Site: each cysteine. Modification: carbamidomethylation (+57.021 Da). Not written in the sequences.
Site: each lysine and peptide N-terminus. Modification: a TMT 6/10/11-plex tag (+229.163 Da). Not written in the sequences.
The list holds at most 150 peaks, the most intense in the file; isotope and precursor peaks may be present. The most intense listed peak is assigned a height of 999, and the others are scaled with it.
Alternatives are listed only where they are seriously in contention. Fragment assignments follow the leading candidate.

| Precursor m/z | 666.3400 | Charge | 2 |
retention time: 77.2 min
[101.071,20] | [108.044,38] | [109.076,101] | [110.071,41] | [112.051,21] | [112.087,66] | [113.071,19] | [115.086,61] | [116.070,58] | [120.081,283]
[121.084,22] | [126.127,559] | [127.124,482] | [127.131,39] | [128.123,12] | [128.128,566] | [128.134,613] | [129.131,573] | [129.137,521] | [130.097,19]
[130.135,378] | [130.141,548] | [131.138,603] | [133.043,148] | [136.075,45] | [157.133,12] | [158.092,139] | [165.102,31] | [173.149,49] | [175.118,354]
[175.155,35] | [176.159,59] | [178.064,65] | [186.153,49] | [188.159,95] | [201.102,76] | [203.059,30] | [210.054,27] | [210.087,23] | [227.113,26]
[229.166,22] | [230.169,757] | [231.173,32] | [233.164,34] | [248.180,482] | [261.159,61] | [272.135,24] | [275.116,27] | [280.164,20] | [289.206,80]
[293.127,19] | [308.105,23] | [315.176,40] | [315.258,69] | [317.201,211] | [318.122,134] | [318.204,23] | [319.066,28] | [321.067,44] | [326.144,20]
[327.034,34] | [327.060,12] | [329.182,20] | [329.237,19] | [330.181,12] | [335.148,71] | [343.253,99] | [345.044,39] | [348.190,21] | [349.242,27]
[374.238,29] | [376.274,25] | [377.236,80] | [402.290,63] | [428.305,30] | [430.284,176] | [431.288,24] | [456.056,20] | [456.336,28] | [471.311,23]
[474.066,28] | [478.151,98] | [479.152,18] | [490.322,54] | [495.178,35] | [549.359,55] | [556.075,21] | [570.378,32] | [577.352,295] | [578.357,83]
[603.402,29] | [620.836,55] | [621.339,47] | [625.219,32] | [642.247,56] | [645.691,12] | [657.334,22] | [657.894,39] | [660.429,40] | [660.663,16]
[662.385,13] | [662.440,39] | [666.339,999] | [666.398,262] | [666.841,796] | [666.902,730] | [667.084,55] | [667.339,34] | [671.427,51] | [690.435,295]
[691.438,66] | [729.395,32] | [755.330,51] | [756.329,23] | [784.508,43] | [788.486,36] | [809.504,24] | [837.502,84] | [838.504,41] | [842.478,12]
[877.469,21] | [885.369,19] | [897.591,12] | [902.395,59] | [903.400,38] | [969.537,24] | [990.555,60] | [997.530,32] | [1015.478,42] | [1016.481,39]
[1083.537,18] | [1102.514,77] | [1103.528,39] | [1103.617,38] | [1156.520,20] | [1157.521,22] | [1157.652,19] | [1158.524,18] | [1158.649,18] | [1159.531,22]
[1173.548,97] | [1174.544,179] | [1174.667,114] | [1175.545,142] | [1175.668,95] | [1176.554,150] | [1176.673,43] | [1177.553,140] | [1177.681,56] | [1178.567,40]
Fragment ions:
  175.118 y1
  335.148 y2
  495.178 y3
  642.247 y4
  755.330 y5
  902.395 y6
  1015.478 y7
  317.201 b1
  430.284 b2
  577.352 b3
  690.435 b4
  837.502 b5
  997.530 b6
  158.092 y1-NH3
  318.122 y2-NH3
  478.151 y3-NH3
  625.219 y4-NH3
  885.369 y6-NH3
  289.206 a1
  402.290 a2
  549.359 a3
  662.440 a4
  809.504 a5
  969.537 a6
  657.334 prec-H2O++
  666.339 prec++
  112.087 imm R-NH3
  120.081 imm F
  133.043 imm C(cam)
  230.169 intact tag
  126.127 reporter ion
  127.124 reporter ion
  127.131 reporter ion
  128.123 reporter ion
  128.128 reporter ion
  128.134 reporter ion
  129.131 reporter ion
  129.137 reporter ion
  130.135 reporter ion
  130.141 reporter ion
  131.138 reporter ion
  121.084 imm F 13C
  231.173 intact tag 13C
  318.204 b1 13C
  431.288 b2 13C
  479.152 y3-NH3 13C
  578.357 b3 13C
  666.841 prec++ 13C
  667.339 prec++ 13C2
  691.438 b4 13C
  756.329 y5 13C
  838.504 b5 13C
  903.400 y6 13C
  1016.481 y7 13C
Proposed peptide: SLFLFCCR [almost certain]
Modifications: only the fixed ones
Molecular formula: C57[13C]4H95N14[15N]O14S2
Monoisotopic mass: 1330.6729 Da
Precursor error: -5.6 ppm
Intensity explained: 67%
Bond coverage: 7 of 7
Precursor neutral mass: 1330.665 Da
Residues whose order the peaks leave open: none

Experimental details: Sample: Mus musculus. Experimental condition: material: CD4+ T cell blasts; extract: streptavidin affinity purification; mixed: p110δ-AviTag vs control pull-down, unstimulated vs TCR-stimulated. Digest: trypsin. Note that the data were acquired on Q Exactive Plus with HCD fragmentation.